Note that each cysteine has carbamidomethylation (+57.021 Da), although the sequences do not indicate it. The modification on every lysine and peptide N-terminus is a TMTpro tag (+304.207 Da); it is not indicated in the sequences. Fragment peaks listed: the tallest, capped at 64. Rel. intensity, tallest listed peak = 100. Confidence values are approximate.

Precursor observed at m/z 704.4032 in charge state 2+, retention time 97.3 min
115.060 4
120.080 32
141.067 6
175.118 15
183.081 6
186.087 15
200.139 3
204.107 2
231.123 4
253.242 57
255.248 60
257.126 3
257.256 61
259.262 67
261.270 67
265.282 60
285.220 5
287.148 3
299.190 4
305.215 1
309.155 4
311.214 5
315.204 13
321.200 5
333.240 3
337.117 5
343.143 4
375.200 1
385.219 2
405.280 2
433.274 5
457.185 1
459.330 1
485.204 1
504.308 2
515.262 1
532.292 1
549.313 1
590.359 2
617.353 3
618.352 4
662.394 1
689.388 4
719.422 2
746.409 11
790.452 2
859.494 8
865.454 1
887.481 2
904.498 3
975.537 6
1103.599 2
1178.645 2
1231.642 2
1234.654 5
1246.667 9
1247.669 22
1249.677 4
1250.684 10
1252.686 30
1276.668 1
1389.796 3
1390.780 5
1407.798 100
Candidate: QANAGLFNLR
Estimated confidence: very likely
Also possible: none found
Mods: only the fixed ones
Calculated monoisotopic mass: 1406.7955 Da
Share of listed intensity explained: 27%
Bond coverage: 7 of 9
Neutral mass: 1406.792 Da
Peak annotations: imm(F) = 120.080, y1 = 175.118, whole tag = 305.215, y3-NH3 = 385.219, a1 = 405.280, b1 = 433.274, b2 = 504.308, y4-NH3 = 532.292, y4 = 549.313, a3 = 590.359, b3 = 618.352, y5 = 662.394, b4 = 689.388, y6 = 719.422, b5 = 746.409, y7 = 790.452, b6 = 859.494, y8-NH3 = 887.481, y8 = 904.498, y9 = 975.537, precursor = 1407.798

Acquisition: The sample under study is from Cricetulus griseus. Sample conditions: run type: fraction series; strain: CHO-K1 GS; material: cells; extract: tryptic peptides, high pH reversed-phase fraction; fraction: fraction 4. Proteins were proteolysed with trypsin. MS used: timsTOF Pro.